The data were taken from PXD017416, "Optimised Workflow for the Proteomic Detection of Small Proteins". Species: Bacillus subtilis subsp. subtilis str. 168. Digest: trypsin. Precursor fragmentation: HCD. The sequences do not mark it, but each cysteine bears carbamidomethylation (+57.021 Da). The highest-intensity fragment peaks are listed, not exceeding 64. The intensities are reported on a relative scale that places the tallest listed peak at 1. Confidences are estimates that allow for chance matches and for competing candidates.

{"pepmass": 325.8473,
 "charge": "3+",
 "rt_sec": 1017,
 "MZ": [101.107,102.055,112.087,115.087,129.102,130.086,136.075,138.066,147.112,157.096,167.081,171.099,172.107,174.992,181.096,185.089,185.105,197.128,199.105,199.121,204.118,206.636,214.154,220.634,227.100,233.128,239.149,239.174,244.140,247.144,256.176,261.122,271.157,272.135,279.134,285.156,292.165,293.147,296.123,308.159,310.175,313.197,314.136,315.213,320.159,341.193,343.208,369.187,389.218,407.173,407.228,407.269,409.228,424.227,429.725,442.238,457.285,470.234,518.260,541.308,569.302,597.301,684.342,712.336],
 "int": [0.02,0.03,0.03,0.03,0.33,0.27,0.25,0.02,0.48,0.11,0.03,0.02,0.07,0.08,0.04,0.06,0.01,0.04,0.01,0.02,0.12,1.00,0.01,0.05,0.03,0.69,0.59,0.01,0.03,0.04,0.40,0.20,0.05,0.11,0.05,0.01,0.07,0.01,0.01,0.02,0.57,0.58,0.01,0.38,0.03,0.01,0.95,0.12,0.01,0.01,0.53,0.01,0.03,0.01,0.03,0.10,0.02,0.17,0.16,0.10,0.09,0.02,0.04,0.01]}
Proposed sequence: VRSPEPYK
How sure: near certain, 99%
PTMs: none
Elemental formula: C44H70N12O13
Monoisotopic mass: 974.5185 Da
Bonds covered: 6 of 7
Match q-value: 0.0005
Organism: Bacillus subtilis
Order not fixed by the main ion series: V1-R2
Assigned peaks: 343.208 b3 | 233.128 int(PY-CO) | 239.149 b2-NH3 | 310.175 y2 | 407.228 y3 | 147.112 y1 | 256.176 b2 | 315.213 a3 | 129.102 y1-H2O | 130.086 y1-NH3 | 136.075 Y immonium | 261.122 int(PY) | 470.234 int(RSPE) | 518.260 y4-H2O | 204.118 y3²⁺ | 541.308 a5 | 569.302 b5 | 172.107 b3²⁺ | 292.165 y2-H2O | 220.634 b4²⁺ | 112.087 R-NH3 immonium | 102.055 E immonium | 244.140 int(RS) | 227.100 int(PE) | 429.725 y7-H2O²⁺ | 101.107 K immonium | 308.159 y5-H2O²⁺ | 199.105 int(PE-CO) | 285.156 b5²⁺ | 293.147 y2-NH3 | 314.136 int(SPE) | 341.193 int(RSP) | 296.123 int(SPE-H2O) | 389.218 y3-H2O